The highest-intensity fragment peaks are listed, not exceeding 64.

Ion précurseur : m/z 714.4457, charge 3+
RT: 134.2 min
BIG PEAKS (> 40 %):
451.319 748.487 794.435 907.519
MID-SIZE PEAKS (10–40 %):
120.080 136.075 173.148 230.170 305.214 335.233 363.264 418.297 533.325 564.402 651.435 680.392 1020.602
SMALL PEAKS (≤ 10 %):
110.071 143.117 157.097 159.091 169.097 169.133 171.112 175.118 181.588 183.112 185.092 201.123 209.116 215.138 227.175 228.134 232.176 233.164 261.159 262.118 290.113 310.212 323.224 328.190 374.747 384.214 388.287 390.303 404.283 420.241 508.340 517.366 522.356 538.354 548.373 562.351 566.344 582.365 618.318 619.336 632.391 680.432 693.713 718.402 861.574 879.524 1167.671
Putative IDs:
- (tmtpro)-DIFNLLFLLPSLK(tmtpro) (99%)
Molecular formula: C92[13C]14H171N17[15N]4O24 | Mass error: -0.2 ppm | Intensity explained: 67% | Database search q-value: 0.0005 | Protein: Ubiquitin carboxyl-terminal hydrolase 34 (Usp34, Q6ZQ93) | Measured neutral mass: 2140.315 Da | Order not fixed by the main ion series: none
Ions assigned: 120.080 [F immonium], 157.097 [internal PS-28], 183.112 [internal SL-18], 185.092 [internal PS], 201.123 [internal SL], 227.175 [internal LL], 228.134 [internal NL], 233.164 [internal IF-28], 261.159 [internal IF], 262.118 [internal FN], 305.214 [intact tag], 374.747 [y4^2], 420.241 [b1], 451.319 [y1], 533.325 [b2], 564.402 [y2], 651.435 [y3], 680.392 [b3], 748.487 [y4], 794.435 [b4], 861.574 [y5], 879.524 [a5], 907.519 [b5], 1020.602 [b6], 1167.671 [b7]

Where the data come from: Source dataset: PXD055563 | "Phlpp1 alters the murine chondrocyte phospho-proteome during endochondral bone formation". organism=Mus musculus. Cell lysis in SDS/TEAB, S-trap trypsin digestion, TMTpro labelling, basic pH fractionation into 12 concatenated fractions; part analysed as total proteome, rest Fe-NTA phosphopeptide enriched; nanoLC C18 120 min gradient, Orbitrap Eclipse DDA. Sample details: material: chondrocytes; extract: total protein (unenriched); fraction: 03. Peptides were generated by digestion with trypsin.